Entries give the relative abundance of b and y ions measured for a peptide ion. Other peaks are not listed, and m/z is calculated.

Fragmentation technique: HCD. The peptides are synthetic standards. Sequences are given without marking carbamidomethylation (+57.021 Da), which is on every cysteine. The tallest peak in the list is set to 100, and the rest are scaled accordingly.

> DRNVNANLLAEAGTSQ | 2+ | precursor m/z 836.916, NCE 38
147.076(93) = y1
234.108(100) = y2
272.135(12) = b2
335.156(7) = y3
386.178(9) = b3
392.178(4) = y4
449.230(34) = b8^2
463.215(8) = y5
485.247(7) = b4
505.773(8) = b9^2
541.291(2) = b10^2
599.290(16) = b5
670.327(12) = b6
784.370(62) = b7
897.454(69) = b8
1010.538(35) = b9
1081.575(23) = b10
1210.617(32) = b11
1281.655(5) = b12
1338.676(5) = b13

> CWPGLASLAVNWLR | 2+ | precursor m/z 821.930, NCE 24
175.119(3) = y1
347.117(54) = b2
588.325(4) = y4
614.276(6) = b5
648.875(100) = y12^2
685.313(4) = b6
687.394(4) = y5
758.431(13) = y6
871.515(4) = y7
958.547(24) = y8
1029.584(26) = y9
1199.690(6) = y11
1296.742(88) = y12

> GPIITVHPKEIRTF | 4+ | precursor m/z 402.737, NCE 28
155.081(25) = b2
166.086(71) = y1
267.134(1) = y2
268.166(5) = b3
268.663(1) = y4^2
343.194(4) = y8^3
397.232(2) = y6^2
409.900(2) = y10^3
423.235(9) = y3
445.758(34) = y7^2
447.594(6) = y11^3
447.938(5) = b12^3
485.289(2) = y12^3
514.288(30) = y8^2
517.640(3) = y13^3
536.319(14) = y4
563.822(11) = y9^2
614.346(100) = y10^2
665.362(9) = y5
670.888(46) = y11^2
671.404(29) = b12^2
727.430(2) = y12^2
793.457(5) = y6
890.509(33) = y7
1027.568(2) = y8

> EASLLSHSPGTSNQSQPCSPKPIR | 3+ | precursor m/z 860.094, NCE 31
175.119(9) = y1
201.087(5) = b2
288.119(12) = b3
288.203(1) = y2
305.705(1) = y5^2
349.221(2) = y6^2
385.256(23) = y3
401.203(7) = b4
429.237(2) = y7^2
477.763(47) = y8^2
513.351(2) = y4
514.287(4) = b5
540.770(1) = b11^2
541.792(2) = y9^2
585.308(4) = y10^2
601.319(2) = b6
610.404(16) = y5
641.307(4) = b13^2
649.338(2) = y11^2
697.436(10) = y6
705.336(8) = b14^2
706.359(3) = y12^2
738.378(6) = b7
748.852(5) = b15^2
749.875(3) = y13^2
812.882(1) = b16^2
825.410(16) = b8
828.910(1) = y15^2
857.466(8) = y7
861.408(2) = b17^2
877.436(23) = y16^2
920.952(12) = y17^2
922.463(2) = b9
954.519(100) = y8
979.484(2) = b10
989.482(8) = y18^2
1032.998(13) = y19^2
1080.532(5) = b11
1082.578(10) = y9
1089.540(5) = y20^2
1146.082(1) = y21^2
1167.564(3) = b12
1169.609(14) = y10
1189.598(2) = y22^2
1281.607(6) = b13
1297.668(2) = y11
1409.666(2) = b14
1411.711(1) = y12
1496.698(2) = b15
1498.743(1) = y13
1624.756(4) = b16
1753.865(1) = y16
1840.897(1) = y17